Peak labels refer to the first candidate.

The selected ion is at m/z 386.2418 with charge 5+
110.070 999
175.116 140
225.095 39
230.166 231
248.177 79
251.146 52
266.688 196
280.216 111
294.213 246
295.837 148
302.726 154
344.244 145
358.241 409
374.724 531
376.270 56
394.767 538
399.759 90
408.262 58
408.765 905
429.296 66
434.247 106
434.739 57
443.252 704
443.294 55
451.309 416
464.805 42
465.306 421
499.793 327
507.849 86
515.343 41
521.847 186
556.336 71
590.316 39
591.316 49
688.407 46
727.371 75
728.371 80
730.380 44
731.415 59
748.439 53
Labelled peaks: 175.116 y1; 266.688 y2²⁺; 748.439 y4; 374.724 y4²⁺; 443.252 y5²⁺; 295.837 y5³⁺; 499.793 y6²⁺; 556.336 y7²⁺; 294.213 b1²⁺; 358.241 b2²⁺; 408.765 b3²⁺; 465.306 b4²⁺; 521.847 b5²⁺; 515.343 y2-NH3; 731.415 y4-NH3; 434.247 y5-H2O²⁺; 434.739 y5-NH3²⁺; 399.759 b3-H2O²⁺; 225.095 internal HS; 251.146 internal LH; 110.070 Imm-H; 230.166 whole tag
Likeliest peptide: [TMT6plex]-K[TMT6plex]QTLLHSEK[TMT6plex]R
Certainty: 0.99
Chemical formula: C77[13C]12H154N21[15N]3O22 | Precursor error: -13.3 ppm | Matched intensity: 74% | Protein match: Protein phosphatase 1 regulatory subunit 12A (Ppp1r12a, Q9DBR7) | Taxon: Mus musculus | Precursor neutral mass: 1926.173 Da

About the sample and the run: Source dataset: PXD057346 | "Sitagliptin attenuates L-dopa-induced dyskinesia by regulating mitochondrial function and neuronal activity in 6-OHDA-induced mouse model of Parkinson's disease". The sample was obtained from Mus musculus. Peptides were produced with trypsin as the protease. The spectra come from Orbitrap Exploris 240, and fragmentation was by HCD.